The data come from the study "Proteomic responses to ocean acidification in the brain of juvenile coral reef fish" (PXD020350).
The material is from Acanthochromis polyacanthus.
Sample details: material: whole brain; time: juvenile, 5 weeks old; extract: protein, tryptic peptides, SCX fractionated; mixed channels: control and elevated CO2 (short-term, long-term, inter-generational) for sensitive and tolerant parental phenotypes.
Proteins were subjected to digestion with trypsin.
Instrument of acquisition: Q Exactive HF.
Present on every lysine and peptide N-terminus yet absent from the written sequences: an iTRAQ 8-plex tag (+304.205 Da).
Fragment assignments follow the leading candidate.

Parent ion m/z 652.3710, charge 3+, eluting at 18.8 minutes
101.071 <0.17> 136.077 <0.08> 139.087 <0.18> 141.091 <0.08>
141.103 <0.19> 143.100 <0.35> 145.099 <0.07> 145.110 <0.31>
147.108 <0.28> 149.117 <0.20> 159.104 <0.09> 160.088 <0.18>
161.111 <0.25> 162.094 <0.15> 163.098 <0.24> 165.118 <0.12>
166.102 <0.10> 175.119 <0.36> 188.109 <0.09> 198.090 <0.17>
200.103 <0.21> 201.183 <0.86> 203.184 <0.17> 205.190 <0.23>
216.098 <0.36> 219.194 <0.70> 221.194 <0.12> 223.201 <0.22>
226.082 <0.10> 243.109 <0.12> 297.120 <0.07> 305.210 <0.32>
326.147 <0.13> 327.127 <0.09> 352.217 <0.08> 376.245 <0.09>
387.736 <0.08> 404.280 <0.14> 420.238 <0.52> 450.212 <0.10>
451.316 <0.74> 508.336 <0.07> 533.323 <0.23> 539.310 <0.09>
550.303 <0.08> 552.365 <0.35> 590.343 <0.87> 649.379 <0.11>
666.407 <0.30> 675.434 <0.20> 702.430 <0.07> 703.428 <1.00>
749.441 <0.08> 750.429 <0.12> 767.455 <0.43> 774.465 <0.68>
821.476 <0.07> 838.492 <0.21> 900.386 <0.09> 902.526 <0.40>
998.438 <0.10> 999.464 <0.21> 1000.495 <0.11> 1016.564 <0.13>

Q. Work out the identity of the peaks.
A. 101.071 = Imm-Q | 200.103 = internal AQ | 216.098 = internal NT | 243.109 = internal QN | 305.210 = intact tag | 420.238 = b1 | 451.316 = y1 | 533.323 = b2 | 552.365 = y2 | 590.343 = b3 | 649.379 = y3-NH3 | 666.407 = y3 | 675.434 = a4 | 703.428 = b4 | 749.441 = y4-H2O | 750.429 = y4-NH3 | 767.455 = y4 | 774.465 = b5 | 838.492 = y5 | 902.526 = b6 | 1016.564 = b7

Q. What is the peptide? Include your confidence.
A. DLGLAQNTATNTK 0.99

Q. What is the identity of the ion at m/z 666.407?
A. The m/z 666.407 peak is y3, meaning the last 3 residues (NTK), charge 1+.

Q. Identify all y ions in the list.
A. y1, y2, y3, y4 and y5.

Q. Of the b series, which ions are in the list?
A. b1, b2, b3, b4, b5, b6 and b7.

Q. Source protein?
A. 3-hydroxyisobutyrate dehydrogenase (A0A3Q1FI90), residues 278 to 290; number of other genes with the same peptide: 1.